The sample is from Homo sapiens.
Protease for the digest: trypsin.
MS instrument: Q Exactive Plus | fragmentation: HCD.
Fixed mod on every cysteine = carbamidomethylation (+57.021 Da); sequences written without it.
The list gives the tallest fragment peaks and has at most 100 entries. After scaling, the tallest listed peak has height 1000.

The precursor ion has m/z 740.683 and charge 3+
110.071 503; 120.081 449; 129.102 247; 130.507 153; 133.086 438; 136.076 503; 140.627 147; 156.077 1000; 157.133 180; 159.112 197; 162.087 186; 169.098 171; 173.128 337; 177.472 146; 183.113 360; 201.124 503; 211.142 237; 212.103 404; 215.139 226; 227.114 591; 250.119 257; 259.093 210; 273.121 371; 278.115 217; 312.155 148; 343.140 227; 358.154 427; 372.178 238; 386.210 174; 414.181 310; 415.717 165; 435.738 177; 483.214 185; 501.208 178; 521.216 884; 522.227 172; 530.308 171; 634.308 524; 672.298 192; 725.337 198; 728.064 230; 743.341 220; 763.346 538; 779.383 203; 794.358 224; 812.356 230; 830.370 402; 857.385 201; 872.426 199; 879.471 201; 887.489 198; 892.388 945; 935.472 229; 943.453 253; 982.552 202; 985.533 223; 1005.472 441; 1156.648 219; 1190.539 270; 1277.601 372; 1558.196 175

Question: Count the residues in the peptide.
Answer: Number of residues: 20.

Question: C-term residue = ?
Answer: That is histidine (H).

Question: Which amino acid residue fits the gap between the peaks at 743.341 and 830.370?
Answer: The match is serine (S): gap 87.029, residue mass 87.032.

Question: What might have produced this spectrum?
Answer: LSEPNMASISGQLEELYMAH - confident

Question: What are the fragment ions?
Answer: 110.071 (H immonium); 136.076 (Y immonium); 156.077 (y1); 173.128 (a2); 183.113 (b2-H2O); 201.124 (b2); 212.103 (internal PN); 227.114 (y2); 259.093 (internal EE); 273.121 (internal SGQ); 312.155 (b3-H2O); 358.154 (y3); 372.178 (internal LEE); 414.181 (internal PNMA); 521.216 (y4); 634.308 (y5); 672.298 (b6); 725.337 (b7-H2O); 743.341 (b7); 763.346 (y6); 812.356 (b8-H2O); 830.370 (b8); 892.388 (y7); 943.453 (b9); 1005.472 (y8); 1190.539 (y10); 1277.601 (y11)

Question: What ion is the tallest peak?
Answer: m/z 156.077 is identified as y1, representing the last residue (H), charge 1+.